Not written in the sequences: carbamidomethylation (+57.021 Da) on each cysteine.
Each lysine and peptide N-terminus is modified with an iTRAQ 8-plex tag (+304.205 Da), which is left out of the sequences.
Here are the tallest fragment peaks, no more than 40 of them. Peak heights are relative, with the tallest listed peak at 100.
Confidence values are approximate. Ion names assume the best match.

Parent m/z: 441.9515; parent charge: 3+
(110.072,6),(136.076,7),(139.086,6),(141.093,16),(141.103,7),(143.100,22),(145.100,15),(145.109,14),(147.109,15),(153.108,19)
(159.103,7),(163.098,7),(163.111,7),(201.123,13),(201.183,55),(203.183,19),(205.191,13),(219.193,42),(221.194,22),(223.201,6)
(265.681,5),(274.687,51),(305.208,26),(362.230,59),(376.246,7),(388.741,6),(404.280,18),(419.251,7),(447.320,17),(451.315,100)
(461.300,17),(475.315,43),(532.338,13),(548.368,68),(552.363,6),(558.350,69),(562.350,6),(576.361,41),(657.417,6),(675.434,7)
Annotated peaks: 201.12 is internal-TV | 274.69 is y2(2+) | 305.21 is cleaved tag | 362.23 is b1 | 447.32 is a2 | 451.32 is y1 | 475.32 is b2 | 548.37 is y2 | 558.35 is b3-H2O | 576.36 is b3 | 657.42 is b4-H2O | 675.43 is b4
Peptide call: GLTVTPK (confidence 98%)
Precursor error: -4.3 ppm
Intensity explained: 56%
Cleavages seen: 6 of 6
Precursor neutral mass: 1322.833 Da

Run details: The sample comes from Prorocentrum donghaiense. Conditions of this sample: material: cells; medium: K medium in filtered seawater (30 psu); itraq mix: 19, 22, 25 and 28 °C, two biological replicates each. Digestion: trypsin. The spectra come from Q Exactive, and fragmentation was by HCD.